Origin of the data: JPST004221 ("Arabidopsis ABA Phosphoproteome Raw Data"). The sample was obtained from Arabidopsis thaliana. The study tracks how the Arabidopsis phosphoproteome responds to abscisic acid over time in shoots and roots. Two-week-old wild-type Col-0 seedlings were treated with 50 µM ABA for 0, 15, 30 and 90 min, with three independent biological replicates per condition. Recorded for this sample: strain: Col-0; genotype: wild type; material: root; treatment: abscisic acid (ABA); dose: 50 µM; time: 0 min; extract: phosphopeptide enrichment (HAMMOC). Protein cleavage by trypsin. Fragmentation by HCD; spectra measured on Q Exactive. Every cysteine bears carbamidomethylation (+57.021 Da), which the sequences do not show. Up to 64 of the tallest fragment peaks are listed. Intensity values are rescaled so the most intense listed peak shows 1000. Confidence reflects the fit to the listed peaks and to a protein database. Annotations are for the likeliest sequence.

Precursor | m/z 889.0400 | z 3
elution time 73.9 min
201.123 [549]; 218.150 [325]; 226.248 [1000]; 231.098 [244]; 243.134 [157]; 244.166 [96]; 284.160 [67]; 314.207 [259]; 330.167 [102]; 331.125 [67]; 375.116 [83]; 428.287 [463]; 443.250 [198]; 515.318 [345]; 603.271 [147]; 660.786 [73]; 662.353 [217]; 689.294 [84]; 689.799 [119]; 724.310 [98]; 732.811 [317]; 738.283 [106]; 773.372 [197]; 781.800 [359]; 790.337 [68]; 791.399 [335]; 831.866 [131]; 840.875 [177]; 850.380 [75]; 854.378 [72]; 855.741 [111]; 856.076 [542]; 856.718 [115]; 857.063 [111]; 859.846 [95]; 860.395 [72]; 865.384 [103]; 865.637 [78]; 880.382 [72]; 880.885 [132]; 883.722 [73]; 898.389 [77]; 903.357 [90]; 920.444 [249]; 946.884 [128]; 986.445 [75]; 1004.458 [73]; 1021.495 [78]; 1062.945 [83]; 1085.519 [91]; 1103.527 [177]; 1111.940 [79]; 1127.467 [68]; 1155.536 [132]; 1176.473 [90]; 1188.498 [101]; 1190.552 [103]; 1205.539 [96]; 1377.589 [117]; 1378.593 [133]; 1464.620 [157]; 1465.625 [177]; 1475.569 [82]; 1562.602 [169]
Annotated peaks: 218.150 y(2) +AK; 428.287 y(4) +PL; 515.318 y(5) +S; 662.353 y(6) +M[+15.9949]; 791.399 y(7) +E; 920.444 y(8) +E; 1021.495 y(9) +T; 1188.498 y(10) +S[+79.9663]; 1475.569 y(13) +GDD; 738.283 y(13)++; 1562.602 y(14) +S; 781.800 y(14)++; 859.846 y(16)++ +GV; 903.357 y(17)++ +S; 946.884 y(18)++ +S; 1111.940 y(21)++ +SNE; 1176.473 y(22)++ +E; 201.123 b(2) +SL; 314.207 b(3) +L; 443.250 b(4) +E; 773.372 b(7) +SNE; 860.395 b(8) +S; 1004.458 b(10) +SG; 1103.527 b(11) +V; 1190.552 b(12) +S; 1205.539 y(11)-H3PO4; 603.271 y(11)-H3PO4++; 660.786 y(12)-H3PO4++; 1377.589 y(13)-H3PO4; 689.294 y(13)-H3PO4++; 1464.620 y(14)-H3PO4; 732.811 y(14)-H3PO4++; 854.378 y(17)-H3PO4++; 1062.945 y(21)-H3PO4++; 1127.467 y(22)-H3PO4++; 986.445 b(10)-H2O; 1085.519 b(11)-H2O; 231.098 internal TE; 243.134 internal LE; 330.167 internal LES; 331.125 internal ESN; 375.116 internal SGDD; 689.799 y(13)-H3PO4++ iso1; 1378.593 y(13)-H3PO4 iso1; 1465.625 y(14)-H3PO4 iso1
Hits:
- SLLESNESSGVSGDDS[+79.9663]TEEM[+15.9949]SPLAK: 95%
Chemical formula: C103H170N27O51PS; Calculated mass: 2664.0997 Da; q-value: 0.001; Measured neutral mass: 2664.098 Da; Specificity: one end was not made by the enzyme